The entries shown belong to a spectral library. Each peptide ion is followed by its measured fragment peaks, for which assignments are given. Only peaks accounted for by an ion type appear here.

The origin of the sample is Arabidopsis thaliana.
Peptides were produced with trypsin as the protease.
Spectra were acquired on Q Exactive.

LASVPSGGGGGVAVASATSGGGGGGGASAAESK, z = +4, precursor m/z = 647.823
```
129.103/41 [y1-H2O]
147.113/14 [y1]
172.072/13 [int GGG]
185.129/33 [b2]
234.146/44 [y2]
254.151/72 [b3-H2O]
272.161/31 [b3]
353.218/51 [b4-H2O]
434.228/36 [y4]
505.265/16 [y5]
592.299/100 [y6]
663.337/15 [y7]
703.328/13 [y8-NH3]
720.355/42 [y8]
777.371/36 [y9]
834.400/38 [y10]
840.414/14 [b11]
891.414/33 [y11]
939.489/16 [b12]
948.440/29 [y12]
1005.464/37 [y13]
1010.527/49 [b13]
1062.485/44 [y14]
1149.507/19 [y15]
```
Confidence in the match: very strong, 99%